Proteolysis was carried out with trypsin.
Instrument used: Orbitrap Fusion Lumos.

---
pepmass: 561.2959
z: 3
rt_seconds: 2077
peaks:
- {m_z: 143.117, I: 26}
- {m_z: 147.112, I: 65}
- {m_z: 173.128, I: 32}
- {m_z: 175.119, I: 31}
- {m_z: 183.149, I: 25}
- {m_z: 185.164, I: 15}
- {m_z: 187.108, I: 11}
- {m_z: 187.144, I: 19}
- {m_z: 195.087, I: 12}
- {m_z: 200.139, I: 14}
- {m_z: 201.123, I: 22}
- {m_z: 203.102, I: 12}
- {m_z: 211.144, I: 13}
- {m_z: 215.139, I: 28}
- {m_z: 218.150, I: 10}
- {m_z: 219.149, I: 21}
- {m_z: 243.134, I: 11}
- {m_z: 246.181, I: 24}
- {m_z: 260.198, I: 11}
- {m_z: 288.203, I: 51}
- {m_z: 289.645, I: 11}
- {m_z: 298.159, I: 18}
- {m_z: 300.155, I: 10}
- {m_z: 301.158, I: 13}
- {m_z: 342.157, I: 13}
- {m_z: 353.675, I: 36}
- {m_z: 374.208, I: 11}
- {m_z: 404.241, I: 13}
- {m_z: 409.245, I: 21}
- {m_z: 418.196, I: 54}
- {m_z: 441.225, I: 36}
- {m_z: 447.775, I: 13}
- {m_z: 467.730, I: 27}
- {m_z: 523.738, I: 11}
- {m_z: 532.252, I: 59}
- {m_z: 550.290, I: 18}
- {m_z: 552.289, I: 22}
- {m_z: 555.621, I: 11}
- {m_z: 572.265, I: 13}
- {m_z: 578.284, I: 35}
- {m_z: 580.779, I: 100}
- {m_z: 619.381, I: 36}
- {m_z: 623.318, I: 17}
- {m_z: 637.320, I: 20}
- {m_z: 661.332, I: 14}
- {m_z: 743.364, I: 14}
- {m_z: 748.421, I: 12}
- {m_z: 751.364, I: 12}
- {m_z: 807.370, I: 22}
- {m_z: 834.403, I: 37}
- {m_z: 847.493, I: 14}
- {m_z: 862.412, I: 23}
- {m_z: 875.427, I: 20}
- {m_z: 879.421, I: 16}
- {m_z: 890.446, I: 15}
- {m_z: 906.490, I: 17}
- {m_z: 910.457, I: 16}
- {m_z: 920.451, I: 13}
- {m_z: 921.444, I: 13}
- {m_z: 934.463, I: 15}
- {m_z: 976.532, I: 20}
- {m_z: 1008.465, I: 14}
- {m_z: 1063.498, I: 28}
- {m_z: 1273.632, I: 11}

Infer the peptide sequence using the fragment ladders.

Precursor: m/z 561.2959; charge: 3+; neutral mass: 1680.866 Da.

Stepping through the y ions from the C-terminus, beginning from water plus a proton (19.018):
y1 147.112: +128.094 = K
y2 246.181: +99.069 = V
y3 409.245: +163.064 = Y
y5 619.381: +210.136 = perhaps L/I + P (order unknown)
y6 748.421: +129.040 = E
y7 847.493: +99.072 = V
y8 976.532: +129.039 = E
Taking the last y ion from MH+ leaves 705.34 = a gap that this step does not resolve

The b-ion series, read from the N-terminus, with a start of 1.007 (one proton):
b2 195.087: +194.080 = perhaps G + H (order unknown)
b3 342.157: +147.070 = F
b4 441.225: +99.068 = V
b5 578.284: +137.059 = H
b? 1063.498: +485.214 = a gap that this step does not resolve
b? 1273.632: +210.134 = perhaps L/I + P (order unknown)
What remains between the final b ion and the whole peptide (MH+, less water)? 390.23 = a gap that this step does not resolve

Across the two ladders, b 578.284 to the complement of y 976.532: 128.06 = Q

Combined: [194.080 Da]FVHQEVE[210.134 Da]YVK. These steps give only the mass of each gap.

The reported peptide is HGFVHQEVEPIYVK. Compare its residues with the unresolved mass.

194.080: HG, 194.080 by calculation
210.134: PI, 210.137 by calculation
Whole peptide: calculated 1680.862 Da, measured 1680.866.

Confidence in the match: 0.99
What each peak is:
580.779,b10(2+)
147.112,y1
532.252,b9(2+)
418.196,b7(2+)
619.381,y5
441.225,b4
353.675,b6(2+)
578.284,b5
1063.498,b9
467.730,b8(2+)
183.149,internal PI-28
246.181,y2
409.245,y3
637.320,b11(2+)
976.532,y8
550.290,a5
847.493,y7
342.157,b3
572.265,b10-17(2+)
211.144,internal PI
748.421,y6
195.087,b2
555.621,parent-17(3+)
1273.632,b11
374.208,internal PIY
523.738,b9-17(2+)
289.645,b5(2+)